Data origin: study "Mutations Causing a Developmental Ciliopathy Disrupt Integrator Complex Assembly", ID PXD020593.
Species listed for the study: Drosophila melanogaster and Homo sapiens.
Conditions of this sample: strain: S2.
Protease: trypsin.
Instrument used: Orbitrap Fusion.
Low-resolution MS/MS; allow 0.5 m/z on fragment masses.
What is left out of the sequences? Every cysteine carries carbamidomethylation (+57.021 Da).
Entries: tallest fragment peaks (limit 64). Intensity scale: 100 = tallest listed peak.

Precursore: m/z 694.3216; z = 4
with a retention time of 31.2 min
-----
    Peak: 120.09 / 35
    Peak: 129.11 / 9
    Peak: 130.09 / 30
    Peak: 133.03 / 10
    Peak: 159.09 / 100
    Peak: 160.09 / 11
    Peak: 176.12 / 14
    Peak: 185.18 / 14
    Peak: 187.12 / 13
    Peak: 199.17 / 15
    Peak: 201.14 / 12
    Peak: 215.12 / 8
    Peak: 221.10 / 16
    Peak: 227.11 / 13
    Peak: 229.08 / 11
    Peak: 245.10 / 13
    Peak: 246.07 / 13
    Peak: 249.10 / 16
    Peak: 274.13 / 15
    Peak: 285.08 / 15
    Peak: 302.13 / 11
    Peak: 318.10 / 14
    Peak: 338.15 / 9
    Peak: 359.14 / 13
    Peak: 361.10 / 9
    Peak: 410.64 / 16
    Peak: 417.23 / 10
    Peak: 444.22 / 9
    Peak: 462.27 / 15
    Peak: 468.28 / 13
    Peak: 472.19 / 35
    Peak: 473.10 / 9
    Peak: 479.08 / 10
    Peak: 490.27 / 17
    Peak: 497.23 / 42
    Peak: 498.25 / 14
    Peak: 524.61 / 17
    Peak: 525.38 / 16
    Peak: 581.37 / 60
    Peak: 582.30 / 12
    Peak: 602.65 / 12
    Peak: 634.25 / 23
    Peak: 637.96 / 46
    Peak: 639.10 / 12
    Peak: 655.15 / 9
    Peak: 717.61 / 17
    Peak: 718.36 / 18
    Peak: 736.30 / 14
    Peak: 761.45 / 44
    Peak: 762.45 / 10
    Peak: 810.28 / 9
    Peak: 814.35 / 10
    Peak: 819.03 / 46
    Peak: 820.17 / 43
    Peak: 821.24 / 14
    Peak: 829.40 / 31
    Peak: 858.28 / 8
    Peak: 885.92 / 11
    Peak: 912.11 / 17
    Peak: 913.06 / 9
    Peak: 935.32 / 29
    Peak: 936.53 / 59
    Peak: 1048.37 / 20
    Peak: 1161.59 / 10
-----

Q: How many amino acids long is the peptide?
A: 22 residues in total.

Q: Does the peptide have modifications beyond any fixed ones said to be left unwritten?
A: None.

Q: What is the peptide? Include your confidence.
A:
- FTWSWDEWDSCLLLDGEHPRPK (near certain)

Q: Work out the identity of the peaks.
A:
497.23,y4
634.25,y5
410.64,y7++
935.32,y8
468.28,y8++
1048.37,y9
1161.59,y10
581.37,y10++
637.96,y11++
761.45,y13++
819.03,y14++
912.11,y15++
221.10,a2
249.10,b2 or y4++
120.09,immonium F
159.09,immonium W
498.25,y4 isotope

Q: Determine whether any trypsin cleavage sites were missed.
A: No missed sites.